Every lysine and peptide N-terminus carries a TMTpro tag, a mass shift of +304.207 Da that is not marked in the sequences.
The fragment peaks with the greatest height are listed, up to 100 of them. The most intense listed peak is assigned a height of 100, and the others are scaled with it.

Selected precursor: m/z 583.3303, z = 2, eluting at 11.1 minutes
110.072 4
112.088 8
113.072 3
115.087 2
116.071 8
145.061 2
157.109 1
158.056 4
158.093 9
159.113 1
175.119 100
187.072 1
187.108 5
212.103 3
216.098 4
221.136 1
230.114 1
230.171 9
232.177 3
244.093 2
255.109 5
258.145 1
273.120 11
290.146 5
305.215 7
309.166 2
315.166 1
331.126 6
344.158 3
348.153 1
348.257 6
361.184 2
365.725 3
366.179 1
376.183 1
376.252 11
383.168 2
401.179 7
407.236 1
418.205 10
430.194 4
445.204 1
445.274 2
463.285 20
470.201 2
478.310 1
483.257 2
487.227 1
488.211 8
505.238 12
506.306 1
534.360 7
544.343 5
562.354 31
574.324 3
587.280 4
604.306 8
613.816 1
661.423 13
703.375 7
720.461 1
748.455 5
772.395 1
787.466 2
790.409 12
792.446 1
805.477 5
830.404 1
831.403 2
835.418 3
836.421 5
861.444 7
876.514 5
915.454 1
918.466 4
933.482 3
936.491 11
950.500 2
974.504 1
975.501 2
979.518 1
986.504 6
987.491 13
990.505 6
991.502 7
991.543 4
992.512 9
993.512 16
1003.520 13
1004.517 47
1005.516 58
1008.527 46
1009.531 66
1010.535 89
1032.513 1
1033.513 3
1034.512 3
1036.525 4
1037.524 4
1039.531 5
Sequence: ASVVSGADR (prob. 99%)
Mods: only the fixed ones; Molecular formula: C42[13C]7H85N13[15N]2O17; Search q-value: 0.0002; From protein: O-phosphoseryl-tRNA(Sec) selenium transferase (Sepsecs, Q6P6M7); Protein's organism: Mus musculus; Precursor neutral mass: 1164.646 Da; Stretches of unproven order: none
Fragment matches:
  112.09 imm. R-17
  157.11 y1-18
  158.09 y1-17
  175.12 y1
  216.10 internal SGA
  244.09 internal GAD
  273.12 y2-17
  290.15 y2
  305.22 whole tag
  315.17 internal VSGA
  331.13 internal SGAD
  344.16 y3-17
  348.26 a1
  361.18 y3
  376.25 b1
  401.18 y4-17
  418.21 y4
  445.27 b2-18
  463.29 b2
  487.23 y5-18
  488.21 y5-17
  505.24 y5
  534.36 a3
  544.34 b3-18
  562.35 b3
  574.32 p-18^2
  587.28 y6-17
  604.31 y6
  661.42 b4
  703.38 y7
  720.46 a5
  748.46 b5
  772.40 y8-18
  787.47 b6-18
  790.41 y8
  805.48 b6
  876.51 b7
  991.54 b8

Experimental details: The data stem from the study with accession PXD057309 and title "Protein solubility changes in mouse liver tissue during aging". This one is from Mus musculus. Conditions of this sample: run type: fraction series; material: liver; fraction: 22. Protease for the digest: trypsin. Fragment spectra were generated by HCD and measured on Orbitrap Exploris 480.